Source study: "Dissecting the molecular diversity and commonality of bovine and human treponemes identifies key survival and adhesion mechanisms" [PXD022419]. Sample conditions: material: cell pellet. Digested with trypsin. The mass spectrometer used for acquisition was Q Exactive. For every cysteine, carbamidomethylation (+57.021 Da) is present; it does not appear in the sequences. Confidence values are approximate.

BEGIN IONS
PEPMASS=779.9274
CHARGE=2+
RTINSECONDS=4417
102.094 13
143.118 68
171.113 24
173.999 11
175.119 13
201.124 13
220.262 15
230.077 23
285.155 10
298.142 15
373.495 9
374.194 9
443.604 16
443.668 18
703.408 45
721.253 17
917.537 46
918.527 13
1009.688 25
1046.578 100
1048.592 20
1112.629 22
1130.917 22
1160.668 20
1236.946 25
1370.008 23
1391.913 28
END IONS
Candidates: {"GINDLETLTNSLLR": "90%"}
Mods: none; Formula: C66H115N19O24; Mass error: +2.6 ppm; Bonds covered: 6 of 13; Protein: Cytoplasmic filament protein A (HMPREF9195_01618, A0AA87TEN0); Precursor neutral mass: 1557.840 Da; Order taken from the database: G1-I2, D4-L5, T7-L8, T9-L13
Fragment annotation: y9 (1046.578), a2 (143.118), y8 (917.537), y6 (703.408), b2 (171.113), internal ND (230.077), internal SL (201.124), y1 (175.119), b3 (285.155)